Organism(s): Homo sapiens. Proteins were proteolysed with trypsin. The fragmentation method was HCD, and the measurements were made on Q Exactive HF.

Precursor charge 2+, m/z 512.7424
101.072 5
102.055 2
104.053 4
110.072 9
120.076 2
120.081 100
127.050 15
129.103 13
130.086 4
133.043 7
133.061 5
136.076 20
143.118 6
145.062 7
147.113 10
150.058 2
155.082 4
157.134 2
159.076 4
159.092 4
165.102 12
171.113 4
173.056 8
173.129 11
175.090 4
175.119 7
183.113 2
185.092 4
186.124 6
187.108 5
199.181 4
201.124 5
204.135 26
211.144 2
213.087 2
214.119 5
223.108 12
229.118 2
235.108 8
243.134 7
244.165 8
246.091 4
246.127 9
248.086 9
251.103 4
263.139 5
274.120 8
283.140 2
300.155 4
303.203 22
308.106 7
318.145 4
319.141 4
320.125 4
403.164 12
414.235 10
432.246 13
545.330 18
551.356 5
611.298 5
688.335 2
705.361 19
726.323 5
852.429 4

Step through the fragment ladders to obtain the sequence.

Precursor neutral mass is 1023.470 Da (m/z 512.7424, charge state 2+).

y ions read from the C-terminal end; the starting point is water plus a proton (19.018):
y1 147.113: +128.095 = K
y2 204.135: +57.022 = G
y3 303.203: +99.068 = V
y4 432.246: +129.043 = E
y5 545.330: +113.084 = L/I
y6 705.361: +160.031 = C(+57.02)
y7 852.429: +147.068 = F
Subtracting the last y ion from MH+: 172.05 = a gap that could be D + G

b ladder, read from the N-terminal end, beginning with a proton (1.007):
b2 173.056: +172.049 = a gap that could be D + G
b3 320.125: +147.069 = F

What the steps support is [172.049 Da]FC[Carbamidomethyl]LEVGK; they leave the rest open. L is written for L/I.

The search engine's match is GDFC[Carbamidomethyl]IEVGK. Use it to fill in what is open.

172.049 Da is GD, whose residues add up to 172.048.
Total: 1023.470 Da calculated, 1023.470 Da from the precursor.

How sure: 0.99
Annotated peaks: {"E immonium": 102.055, "F immonium": 120.081, "y1-H2O": 129.103, "y1-NH3": 130.086, "C(cam) immonium": 133.043, "a2": 145.062, "y1": 147.113, "b2": 173.056, "y2-H2O": 186.124, "y2-NH3": 187.108, "internal EV-CO": 201.124, "y2": 204.135, "internal EV": 229.118, "internal IE": 243.134, "internal C[Carbamidomethyl]I-CO": 246.127, "internal C[Carbamidomethyl]I": 274.120, "y3": 303.203, "internal FC[Carbamidomethyl]": 308.106, "b3": 320.125, "internal C[Carbamidomethyl]IE": 403.164, "y4-H2O": 414.235, "y4": 432.246, "y5": 545.330, "y6-NH3": 688.335, "y6": 705.361, "y7": 852.429}